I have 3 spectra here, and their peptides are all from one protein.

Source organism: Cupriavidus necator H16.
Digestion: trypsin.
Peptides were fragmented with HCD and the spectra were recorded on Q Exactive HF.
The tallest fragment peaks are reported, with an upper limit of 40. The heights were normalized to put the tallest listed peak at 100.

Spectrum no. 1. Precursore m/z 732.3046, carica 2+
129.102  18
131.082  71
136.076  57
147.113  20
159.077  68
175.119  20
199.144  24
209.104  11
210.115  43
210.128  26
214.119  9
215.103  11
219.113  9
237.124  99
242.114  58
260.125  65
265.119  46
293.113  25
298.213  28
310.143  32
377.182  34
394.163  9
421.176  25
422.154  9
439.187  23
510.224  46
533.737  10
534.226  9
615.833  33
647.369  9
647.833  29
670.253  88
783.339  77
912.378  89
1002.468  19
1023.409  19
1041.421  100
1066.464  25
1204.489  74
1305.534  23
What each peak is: 147.113 = y1 | 310.143 = y2 | 439.187 = y3 | 510.224 = y4 | 670.253 = y5 | 783.339 = y6 | 912.378 = y7 | 1041.421 = y8 | 1204.489 = y9 | 1305.534 = y10 | 159.077 = b2 | 260.125 = b3 | 129.102 = y1-H2O | 421.176 = y3-H2O | 1023.409 = y8-H2O | 242.114 = b3-H2O | 534.226 = b5-H2O | 131.082 = a2 | 237.124 = internal-TY-CO | 265.119 = internal-TY | 293.113 = internal-YE | 394.163 = internal-TYE | 422.154 = internal-YEE | 136.076 = imm(Y)
Proposed peptide: SATYEEIC(+57.02)AEM(+31.99)K
Assignment confidence: highly likely, 90%

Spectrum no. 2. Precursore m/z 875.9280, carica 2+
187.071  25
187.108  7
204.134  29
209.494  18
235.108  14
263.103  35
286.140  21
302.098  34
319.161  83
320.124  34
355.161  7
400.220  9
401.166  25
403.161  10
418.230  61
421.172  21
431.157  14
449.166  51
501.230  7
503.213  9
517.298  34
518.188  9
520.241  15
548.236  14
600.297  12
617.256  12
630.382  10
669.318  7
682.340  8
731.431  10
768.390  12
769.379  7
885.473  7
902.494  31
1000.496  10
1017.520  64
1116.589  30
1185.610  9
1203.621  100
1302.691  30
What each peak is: 204.134 = y2 | 319.161 = y3 | 418.230 = y4 | 517.298 = y5 | 630.382 = y6 | 731.431 = y7 | 902.494 = y9 | 1017.520 = y10 | 1116.589 = y11 | 1203.621 = y12 | 1302.691 = y13 | 263.103 = b2 | 320.124 = b3 | 449.166 = b4 | 548.236 = b5 | 187.108 = y2-NH3 | 400.220 = y4-H2O | 885.473 = y9-NH3 | 1000.496 = y10-NH3 | 1185.610 = y12-H2O | 431.157 = b4-H2O | 617.256 = b6-H2O | 235.108 = a2 | 421.172 = a4 | 520.241 = a5 | 187.071 = internal-GE | 286.140 = internal-GEV | 302.098 = internal-DGE | 401.166 = internal-DGEV
Proposed peptide: FDGEVSVDGNTLVVN(+0.98)GK
Assignment confidence: almost certain, 99%

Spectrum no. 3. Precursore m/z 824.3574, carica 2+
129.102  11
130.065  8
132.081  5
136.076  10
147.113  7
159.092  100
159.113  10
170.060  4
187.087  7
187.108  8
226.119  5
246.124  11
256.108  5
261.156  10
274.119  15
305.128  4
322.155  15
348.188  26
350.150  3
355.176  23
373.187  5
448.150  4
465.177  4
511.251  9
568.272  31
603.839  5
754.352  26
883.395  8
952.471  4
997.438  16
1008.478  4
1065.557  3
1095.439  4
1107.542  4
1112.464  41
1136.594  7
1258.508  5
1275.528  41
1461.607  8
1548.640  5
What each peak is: 147.113 = y1 | 261.156 = y2 | 348.188 = y3 | 511.251 = y4 | 568.272 = y5 | 754.352 = y6 | 883.395 = y7 | 997.438 = y8 | 1112.464 = y9 | 1275.528 = y10 | 1461.607 = y11 | 1548.640 = y12 | 187.108 = b2 | 373.187 = b3 | 129.102 = y1-H2O | 1095.439 = y9-NH3 | 1258.508 = y10-NH3 | 355.176 = b3-H2O | 159.113 = a2 | 246.124 = internal-SW-CO | 256.108 = internal-SW-H2O | 274.119 = internal-SW | 322.155 = internal-WY-CO | 350.150 = internal-WY | 465.177 = internal-WYD | 136.076 = imm(Y) | 159.092 = imm(W)
Proposed peptide: VSWYDNEWGYSNK
Assignment confidence: almost certain, 99%

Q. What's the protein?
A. Glyceraldehyde-3-phosphate dehydrogenase (gapA, Q0K700).

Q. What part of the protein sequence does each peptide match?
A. FDGEVSVDGNTLVVNGK (55-71), SATYEEICAEMK (251-262), VSWYDNEWGYSNK (310-322).

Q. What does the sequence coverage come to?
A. The peptides cover 42 of the 332 residues, i.e. 13%.